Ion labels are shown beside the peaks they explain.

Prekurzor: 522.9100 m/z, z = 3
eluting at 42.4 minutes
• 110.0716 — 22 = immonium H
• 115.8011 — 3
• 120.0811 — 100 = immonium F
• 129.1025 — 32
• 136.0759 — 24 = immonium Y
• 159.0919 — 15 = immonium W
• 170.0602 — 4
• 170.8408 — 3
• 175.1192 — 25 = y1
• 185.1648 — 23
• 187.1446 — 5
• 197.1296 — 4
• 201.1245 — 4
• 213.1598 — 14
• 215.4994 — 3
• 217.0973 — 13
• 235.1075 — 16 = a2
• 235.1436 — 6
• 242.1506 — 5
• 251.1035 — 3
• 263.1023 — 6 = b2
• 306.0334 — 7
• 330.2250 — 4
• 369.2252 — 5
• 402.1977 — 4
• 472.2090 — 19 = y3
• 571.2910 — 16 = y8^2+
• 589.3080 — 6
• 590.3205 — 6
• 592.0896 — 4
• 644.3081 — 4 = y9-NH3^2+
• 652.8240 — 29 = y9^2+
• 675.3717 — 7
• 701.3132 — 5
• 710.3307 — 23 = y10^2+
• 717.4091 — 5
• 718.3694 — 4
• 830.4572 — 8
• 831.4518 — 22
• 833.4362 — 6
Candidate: FDYVWLRDHC[Carbamidomethyl]R
Est. probability: 0.90
Close rivals: none
Modified residues: carbamidomethylation on C10
Chemical formula: C71H99N21O18S
Calculated mass: 1565.7198 Da
Mass error: -7.4 ppm
Share of listed intensity explained: 58%
From protein: Trimethyllysine dioxygenase, mitochondrial (TMLHE, Q9NVH6)
Taxon: Homo sapiens
Precursor neutral mass: 1565.708 Da
Order taken from the database: V4-D8, H9-C10

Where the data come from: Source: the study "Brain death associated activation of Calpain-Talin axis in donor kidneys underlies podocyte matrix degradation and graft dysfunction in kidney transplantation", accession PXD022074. The sample material stems from Homo sapiens. Peptides were produced with trypsin as the protease. Data acquired on Q Exactive HF.